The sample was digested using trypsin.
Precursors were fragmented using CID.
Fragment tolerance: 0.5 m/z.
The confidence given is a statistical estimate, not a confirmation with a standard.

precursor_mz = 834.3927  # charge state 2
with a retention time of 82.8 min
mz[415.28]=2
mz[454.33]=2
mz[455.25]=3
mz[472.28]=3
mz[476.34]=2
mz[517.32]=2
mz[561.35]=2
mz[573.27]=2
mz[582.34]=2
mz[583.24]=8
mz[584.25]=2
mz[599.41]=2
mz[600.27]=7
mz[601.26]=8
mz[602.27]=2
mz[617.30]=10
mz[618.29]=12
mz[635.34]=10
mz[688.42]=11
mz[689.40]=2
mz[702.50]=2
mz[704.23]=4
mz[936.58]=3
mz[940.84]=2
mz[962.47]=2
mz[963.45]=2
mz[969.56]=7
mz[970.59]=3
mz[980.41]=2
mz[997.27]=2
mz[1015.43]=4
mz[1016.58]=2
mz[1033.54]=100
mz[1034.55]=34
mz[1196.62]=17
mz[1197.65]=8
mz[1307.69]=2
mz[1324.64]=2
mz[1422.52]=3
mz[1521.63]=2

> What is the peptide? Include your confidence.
{"GTANQYPM(+15.99)TPDMVVK": "near certain"}

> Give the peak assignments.
mz,ion
454.33,b5-H2O
455.25,b5-NH3
472.28,b5
476.34,y4
517.32,y9^2
573.27,y5-H2O
617.30,b6-H2O
618.29,b6-NH3
635.34,b6
688.42,y6
689.40,y6 M+1
936.58,y8
962.47,b9-H2O
980.41,b9
1015.43,y9-H2O
1033.54,y9
1034.55,y9 M+1
1196.62,y10
1197.65,y10 M+1
1307.69,y11-NH3
1324.64,y11
1422.52,b13
1521.63,b14

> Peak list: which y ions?
y4, y6, y8, y9, y10 and y11.

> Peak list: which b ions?
b5, b6, b9, b13 and b14.